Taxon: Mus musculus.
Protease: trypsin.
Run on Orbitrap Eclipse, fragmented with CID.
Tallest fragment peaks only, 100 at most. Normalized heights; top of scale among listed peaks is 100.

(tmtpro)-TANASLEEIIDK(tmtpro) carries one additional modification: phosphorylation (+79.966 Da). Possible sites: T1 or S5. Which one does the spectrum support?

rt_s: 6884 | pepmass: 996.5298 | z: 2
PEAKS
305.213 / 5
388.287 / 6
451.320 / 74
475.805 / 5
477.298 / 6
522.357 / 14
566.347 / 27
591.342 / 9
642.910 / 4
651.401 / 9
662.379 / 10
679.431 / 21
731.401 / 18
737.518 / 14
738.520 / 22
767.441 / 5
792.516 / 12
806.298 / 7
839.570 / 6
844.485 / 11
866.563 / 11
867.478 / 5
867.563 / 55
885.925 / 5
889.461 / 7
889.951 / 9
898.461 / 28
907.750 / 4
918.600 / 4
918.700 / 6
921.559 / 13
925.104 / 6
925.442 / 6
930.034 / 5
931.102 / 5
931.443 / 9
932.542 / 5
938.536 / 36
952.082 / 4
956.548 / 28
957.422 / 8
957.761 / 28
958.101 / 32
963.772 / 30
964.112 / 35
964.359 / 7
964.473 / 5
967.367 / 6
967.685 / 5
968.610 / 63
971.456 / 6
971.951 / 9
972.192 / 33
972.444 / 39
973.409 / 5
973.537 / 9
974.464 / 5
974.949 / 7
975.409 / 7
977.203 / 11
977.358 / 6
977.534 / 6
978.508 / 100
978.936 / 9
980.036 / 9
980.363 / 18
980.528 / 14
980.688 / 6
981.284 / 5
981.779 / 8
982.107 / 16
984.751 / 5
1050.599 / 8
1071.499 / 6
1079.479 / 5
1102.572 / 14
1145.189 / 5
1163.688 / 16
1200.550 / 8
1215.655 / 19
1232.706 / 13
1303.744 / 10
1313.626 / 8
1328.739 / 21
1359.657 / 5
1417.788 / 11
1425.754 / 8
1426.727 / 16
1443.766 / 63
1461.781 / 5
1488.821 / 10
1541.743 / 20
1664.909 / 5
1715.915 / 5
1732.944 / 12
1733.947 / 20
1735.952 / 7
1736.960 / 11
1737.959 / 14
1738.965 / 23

Result: site S5, (tmtpro)-TANAS(ph)LEEIIDK(tmtpro). The signal assigned to b2+ at 477.298, b3+ at 591.342 and b4+ at 662.379 is compatible with S5 and not with T1.

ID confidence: confident, 99%
Peak annotations: intact tag = 305.213, y1+ = 451.320, b2+ = 477.298, y2+ = 566.347, b3+ = 591.342, b4+ = 662.379, y3+ = 679.431, b5-H3PO4+ = 731.401, y4+ = 792.516, b6-H3PO4+ = 844.485, y5+ = 921.559, b6-NH3+ = 925.442, b7-H3PO4+ = 973.537, y6+ = 1050.599, b7+ = 1071.499, b8-H3PO4+ = 1102.572, y7+ = 1163.688, b8+ = 1200.550, b9-H3PO4+ = 1215.655, y8-H3PO4+ = 1232.706, y9-H3PO4+ = 1303.744, b9+ = 1313.626, b10-H3PO4+ = 1328.739, y10-H3PO4+ = 1417.788, b10+ = 1426.727, b11-H3PO4+ = 1443.766, y11-H3PO4+ = 1488.821, b11+ = 1541.743